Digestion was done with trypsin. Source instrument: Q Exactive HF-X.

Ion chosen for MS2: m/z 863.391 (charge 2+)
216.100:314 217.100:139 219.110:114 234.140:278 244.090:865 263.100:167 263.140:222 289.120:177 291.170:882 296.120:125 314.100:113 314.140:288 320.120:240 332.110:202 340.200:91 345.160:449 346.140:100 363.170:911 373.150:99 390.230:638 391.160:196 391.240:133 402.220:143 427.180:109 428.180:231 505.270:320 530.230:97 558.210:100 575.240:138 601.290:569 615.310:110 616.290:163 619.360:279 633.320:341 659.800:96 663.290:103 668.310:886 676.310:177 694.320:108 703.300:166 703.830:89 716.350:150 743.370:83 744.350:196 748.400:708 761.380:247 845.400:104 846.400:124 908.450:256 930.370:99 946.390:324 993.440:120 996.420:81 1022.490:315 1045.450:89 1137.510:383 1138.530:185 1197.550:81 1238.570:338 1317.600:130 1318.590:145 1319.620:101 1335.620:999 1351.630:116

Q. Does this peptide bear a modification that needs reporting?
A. Yes: deamidation on N2.

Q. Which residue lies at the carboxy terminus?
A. That is lysine (K).

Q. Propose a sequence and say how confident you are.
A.
1. FN(deam)GAPTDNFQQDVGSK, 0.98

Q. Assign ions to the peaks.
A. b_2 = 263.10, y_3 = 291.17, b_3 = 320.12, b_4-H2O = 373.15, y_4 = 390.23, b_4 = 391.16, PTDN internal = 428.18, y_5 = 505.27, y_6-H2O = 615.31, y_6-NH3 = 616.29, y_6 = 633.32, y_12-NH3++ = 659.80, y_12++ = 668.31, PTDNFQ internal = 703.30, y_13++ = 703.83, y_7-H2O = 743.37, y_7-NH3 = 744.35, y_7 = 761.38, y_8 = 908.45, y_9 = 1022.49, y_10 = 1137.51, y_11 = 1238.57, y_12-H2O = 1317.60, y_12-NH3 = 1318.59, y_12 = 1335.62

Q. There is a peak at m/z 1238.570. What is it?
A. m/z 1238.570 is identified as y_11, representing the last 11 residues (TDNFQQDVGSK), charge 1+.

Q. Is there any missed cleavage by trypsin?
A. Zero.